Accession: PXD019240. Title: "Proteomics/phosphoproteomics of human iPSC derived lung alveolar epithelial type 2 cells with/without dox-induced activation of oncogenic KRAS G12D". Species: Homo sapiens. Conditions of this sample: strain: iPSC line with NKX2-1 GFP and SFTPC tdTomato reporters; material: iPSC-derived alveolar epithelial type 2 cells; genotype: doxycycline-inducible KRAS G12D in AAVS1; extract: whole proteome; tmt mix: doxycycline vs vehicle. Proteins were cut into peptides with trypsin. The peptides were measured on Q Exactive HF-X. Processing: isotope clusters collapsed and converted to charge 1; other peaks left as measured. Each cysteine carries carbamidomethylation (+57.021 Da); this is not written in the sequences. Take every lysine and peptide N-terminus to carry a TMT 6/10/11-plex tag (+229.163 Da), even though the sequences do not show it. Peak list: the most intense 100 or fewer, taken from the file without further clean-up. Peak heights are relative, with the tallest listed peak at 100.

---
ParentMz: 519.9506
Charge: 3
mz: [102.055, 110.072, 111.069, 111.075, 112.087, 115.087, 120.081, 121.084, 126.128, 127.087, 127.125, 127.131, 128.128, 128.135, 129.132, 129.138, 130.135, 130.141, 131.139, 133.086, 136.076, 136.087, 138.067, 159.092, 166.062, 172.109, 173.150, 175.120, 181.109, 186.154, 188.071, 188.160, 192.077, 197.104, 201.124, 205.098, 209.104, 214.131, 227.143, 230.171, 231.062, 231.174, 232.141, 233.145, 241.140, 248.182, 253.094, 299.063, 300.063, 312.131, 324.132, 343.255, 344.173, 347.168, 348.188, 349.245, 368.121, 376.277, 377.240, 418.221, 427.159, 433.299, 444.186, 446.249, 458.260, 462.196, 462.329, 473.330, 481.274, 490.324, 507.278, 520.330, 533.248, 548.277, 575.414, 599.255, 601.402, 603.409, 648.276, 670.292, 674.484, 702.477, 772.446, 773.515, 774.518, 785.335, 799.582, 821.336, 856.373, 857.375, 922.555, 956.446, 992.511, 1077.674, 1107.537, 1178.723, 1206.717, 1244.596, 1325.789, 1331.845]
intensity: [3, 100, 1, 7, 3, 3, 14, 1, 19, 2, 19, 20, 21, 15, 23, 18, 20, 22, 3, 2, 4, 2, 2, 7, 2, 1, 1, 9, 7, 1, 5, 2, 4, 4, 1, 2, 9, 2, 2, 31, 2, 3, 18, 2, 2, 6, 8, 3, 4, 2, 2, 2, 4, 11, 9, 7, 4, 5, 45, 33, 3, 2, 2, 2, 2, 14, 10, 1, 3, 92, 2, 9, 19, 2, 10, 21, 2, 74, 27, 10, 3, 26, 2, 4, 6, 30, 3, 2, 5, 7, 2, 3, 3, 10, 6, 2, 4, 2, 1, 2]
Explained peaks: y1 at 205.098; y3 at 418.221; y4 at 533.248; y5 at 648.276; y6 at 785.335; y7 at 856.373; b1 at 377.240; b2 at 490.324; b3 at 603.409; b4 at 702.477; b5 at 773.515; y2-17 at 344.173; a1 at 349.245; a2 at 462.329; a3 at 575.414; a4 at 674.484; int. AH-28 at 181.109; int. AH at 209.104; int. GR at 214.131; int. DD at 231.062; int. HD at 253.094; int. AHD at 324.132; int. HDD at 368.121; int. DDGR at 444.186; immonium H at 110.072; immonium R-17 at 112.087; immonium F at 120.081; immonium W at 159.092; intact tag at 230.171; reporter at 126.128; reporter at 127.125; reporter at 127.131; reporter at 128.128; reporter at 128.135; reporter at 129.132; reporter at 129.138; reporter at 130.135; reporter at 130.141; reporter at 131.139; immonium H+i at 111.075; immonium F+i at 121.084; intact tag+i at 231.174
Best candidate: FLIVAHDDGRW, probability 0.99
Modifications: only the fixed ones
Calculated monoisotopic mass: 1556.8303 Da
Precursor error: -0.2 ppm
Share of listed intensity explained: 76%
Bond coverage: 9 of 10
Taxon: Homo sapiens
Order not fixed by the main ion series: G9-R10